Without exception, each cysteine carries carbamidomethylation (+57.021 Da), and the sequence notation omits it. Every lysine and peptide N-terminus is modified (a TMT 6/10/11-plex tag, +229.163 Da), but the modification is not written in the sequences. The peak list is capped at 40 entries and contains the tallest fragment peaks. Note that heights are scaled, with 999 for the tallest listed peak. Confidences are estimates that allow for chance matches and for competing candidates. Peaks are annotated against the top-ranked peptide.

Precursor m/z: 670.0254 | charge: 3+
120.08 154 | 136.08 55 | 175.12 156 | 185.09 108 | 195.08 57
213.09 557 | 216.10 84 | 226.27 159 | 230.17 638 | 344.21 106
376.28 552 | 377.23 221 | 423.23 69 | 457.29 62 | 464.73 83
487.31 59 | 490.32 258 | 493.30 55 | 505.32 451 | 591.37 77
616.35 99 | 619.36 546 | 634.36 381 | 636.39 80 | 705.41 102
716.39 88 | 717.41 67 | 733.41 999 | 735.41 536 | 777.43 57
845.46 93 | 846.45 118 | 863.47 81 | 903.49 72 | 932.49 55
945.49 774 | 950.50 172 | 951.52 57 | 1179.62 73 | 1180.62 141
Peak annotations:
- y1, 376.28
- y2, 505.32
- y3, 634.36
- y4, 735.41
- y5, 863.47
- y6, 950.50
- b2, 490.32
- b3, 619.36
- b4, 733.41
- b6, 945.49
- y2-H2O, 487.31
- y3-H2O, 616.35
- y5-H2O, 845.46
- y5-NH3, 846.45
- y5-H2O++, 423.23
- y6-H2O, 932.49
- b4-NH3, 716.39
- a3, 591.37
- a4, 705.41
- int. PD-CO, 185.09
- int. PD, 213.09
- int. SQ, 216.10
- imm. F, 120.08
- tag ion, 230.17
Match: FLENPDLSQTEEK
Certainty: 99%
Elemental formula: C83[13C]8H144N18[15N]2O30
Precursor error: -1.1 ppm
Cleavages seen: 10 of 12
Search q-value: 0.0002
Protein match: Ribosome assembly protein METTL17, mitochondrial (METTL17, Q9H7H0)
Location: 117-129
Stretches of unproven order: F1-L2, P5-D6

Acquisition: In terms of species, the sample is from Homo sapiens. Conditions of this sample: strain: SaOS-2; material: osteosarcoma cells; tmt mix: MST4 overexpression and empty vector control, three replicates each. Protease used: trypsin. Fragmentation was carried out by HCD, with Orbitrap Fusion as the instrument.